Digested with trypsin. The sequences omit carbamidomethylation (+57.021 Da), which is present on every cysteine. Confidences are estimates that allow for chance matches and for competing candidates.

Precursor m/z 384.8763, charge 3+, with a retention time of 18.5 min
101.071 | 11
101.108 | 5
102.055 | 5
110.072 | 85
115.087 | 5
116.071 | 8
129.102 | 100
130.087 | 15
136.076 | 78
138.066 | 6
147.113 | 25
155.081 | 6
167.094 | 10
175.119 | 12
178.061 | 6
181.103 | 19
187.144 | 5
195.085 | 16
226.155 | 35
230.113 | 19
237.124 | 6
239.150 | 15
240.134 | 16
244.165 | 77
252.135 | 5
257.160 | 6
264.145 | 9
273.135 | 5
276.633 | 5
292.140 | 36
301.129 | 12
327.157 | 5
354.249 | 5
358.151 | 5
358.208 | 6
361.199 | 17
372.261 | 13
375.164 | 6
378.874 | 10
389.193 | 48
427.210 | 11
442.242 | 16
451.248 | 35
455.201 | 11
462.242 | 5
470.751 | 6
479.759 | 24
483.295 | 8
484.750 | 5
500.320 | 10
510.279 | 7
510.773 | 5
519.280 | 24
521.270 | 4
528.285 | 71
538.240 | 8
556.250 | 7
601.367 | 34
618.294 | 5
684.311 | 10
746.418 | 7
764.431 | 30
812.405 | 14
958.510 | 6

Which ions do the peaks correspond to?
* 147.113 = y1 +K
* 244.165 = y2 +P
* 372.261 = y3 +K
* 500.320 = y4 +Q
* 601.367 = y5 +T
* 764.431 = y6 +Y
* 451.248 = y7^2 +H
* 958.510 = y8 +G
* 479.759 = y8^2
* 528.285 = y9^2 +P
* 252.135 = b3 +PPG
* 389.193 = b4 +H
* 276.633 = b5^2 +Y
* 327.157 = b6^2 +T
* 129.102 = y1-H2O
* 130.087 = y1-NH3
* 226.155 = y2-H2O
* 354.249 = y3-H2O
* 483.295 = y4-NH3
* 746.418 = y6-H2O
* 442.242 = y7-H2O^2
* 470.751 = y8-H2O^2
* 519.280 = y9-H2O^2
* 361.199 = a4
* 378.874 = precursor-H2O^3
* 155.081 = int PG
* 167.094 = int GH-CO
* 195.085 = int GH
* 230.113 = int TQ
* 257.160 = int QK
* 273.135 = int HY-CO
* 292.140 = int PGH
* 301.129 = int HY
* 358.151 = int GHY
* 358.208 = int TQK
* 455.201 = int PGHY
* 521.270 = int YTQK
* 556.250 = int PGHYT
* 684.311 = int PGHYTQ
* 101.071 = imm(Q)
* 101.108 = imm(K)
* 110.072 = imm(H)
* 136.076 = imm(Y)

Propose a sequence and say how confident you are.
PPGHYTQKPK [99%]

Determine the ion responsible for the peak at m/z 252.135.
m/z 252.135 is b3: the first 3 residues (PPG), charge 1+.

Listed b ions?
b3, b4, b5 and b6.

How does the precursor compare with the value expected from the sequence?
m/z calculated: 384.8769. Resulting error: -1.4 ppm.

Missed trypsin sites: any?
No, none.